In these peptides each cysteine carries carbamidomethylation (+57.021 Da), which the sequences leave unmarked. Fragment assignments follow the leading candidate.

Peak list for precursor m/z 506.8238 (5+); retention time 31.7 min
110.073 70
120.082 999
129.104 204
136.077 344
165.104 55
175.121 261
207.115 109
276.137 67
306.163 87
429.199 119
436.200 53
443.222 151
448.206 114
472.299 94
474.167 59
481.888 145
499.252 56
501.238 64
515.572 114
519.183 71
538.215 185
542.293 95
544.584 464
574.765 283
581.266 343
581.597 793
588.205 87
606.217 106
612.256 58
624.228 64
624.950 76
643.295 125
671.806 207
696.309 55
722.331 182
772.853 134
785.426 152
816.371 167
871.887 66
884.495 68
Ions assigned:
110.073,Imm-H
120.082,Imm-F
136.077,Imm-Y
429.199,y10^3+
448.206,y11^3+
481.888,y12^3+
515.572,y13^3+
519.183,b6-H2O
544.584,y14^3+
574.765,y9^2+
606.217,b7-H2O
624.228,b7
643.295,y10^2+
671.806,y11^2+
722.331,y12^2+
772.853,y13^2+
816.371,y14^2+
871.887,y15-NH3^2+
Sequence: YGDGGSSFQSTTGHCVHM(ox)RGLPY (probable)
Chemical formula: C107H156N32O36S2
Share of listed intensity explained: 54%
Backbone bonds with an ion: 7 of 22
Protein: Heterogeneous nuclear ribonucleoprotein H2 (HNRNPH2, P55795)
Organism: Homo sapiens

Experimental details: Organism(s): Homo sapiens. Fragmentation: HCD.